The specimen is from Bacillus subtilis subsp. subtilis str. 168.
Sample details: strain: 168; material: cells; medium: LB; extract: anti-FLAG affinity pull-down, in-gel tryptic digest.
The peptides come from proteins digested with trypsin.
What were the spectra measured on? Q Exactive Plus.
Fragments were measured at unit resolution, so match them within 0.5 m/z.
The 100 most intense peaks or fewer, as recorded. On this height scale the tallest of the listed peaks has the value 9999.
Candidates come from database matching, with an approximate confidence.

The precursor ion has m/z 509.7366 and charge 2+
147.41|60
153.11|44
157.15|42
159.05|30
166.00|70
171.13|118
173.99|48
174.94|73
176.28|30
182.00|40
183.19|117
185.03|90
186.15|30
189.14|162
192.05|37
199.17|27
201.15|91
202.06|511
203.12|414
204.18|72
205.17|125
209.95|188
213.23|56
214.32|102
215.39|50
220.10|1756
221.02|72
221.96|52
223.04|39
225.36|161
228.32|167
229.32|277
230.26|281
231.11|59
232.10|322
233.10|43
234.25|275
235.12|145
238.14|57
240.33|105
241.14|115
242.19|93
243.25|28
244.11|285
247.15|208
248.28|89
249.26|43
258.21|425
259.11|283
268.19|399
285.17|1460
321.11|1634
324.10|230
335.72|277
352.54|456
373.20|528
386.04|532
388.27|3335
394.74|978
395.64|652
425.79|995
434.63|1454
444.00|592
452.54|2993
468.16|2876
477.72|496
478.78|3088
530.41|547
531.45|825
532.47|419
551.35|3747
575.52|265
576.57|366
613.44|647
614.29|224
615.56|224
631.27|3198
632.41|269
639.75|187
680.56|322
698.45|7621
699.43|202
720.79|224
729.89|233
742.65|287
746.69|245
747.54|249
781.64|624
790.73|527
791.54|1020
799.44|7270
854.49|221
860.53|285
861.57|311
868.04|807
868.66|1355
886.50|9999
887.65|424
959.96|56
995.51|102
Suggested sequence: KVC[+57.0215]YFTSN - almost certain, 99%
Formula: C45H67N11O14S; Theoretical neutral mass: 1017.4590 Da; Precursor error: -0.3 ppm; Bonds covered: 6 of 7; Protein: Small ribosomal subunit protein bS18 (rpsR, P21475); Organism: Bacillus subtilis; Observed mass: 1017.459 Da; Cleavage: one end was not made by the enzyme; Order not shown by the fragments: K1-V2
Ion assignments: 886.50 (b7+) | 698.45 (b5+) | 799.44 (b6+) | 551.35 (b4+) | 388.27 (b3+) | 631.27 (y5+) | 468.16 (y4+) | 220.10 (y2+) | 321.11 (y3+) | 868.66 (b7-H2O+) | 791.54 (y6+) | 613.44 (y5-H2O+) | 202.06 (y2-H2O+) | 887.65 (b7+ 13C) | 632.41 (y5+ 13C) | 699.43 (b5+ 13C)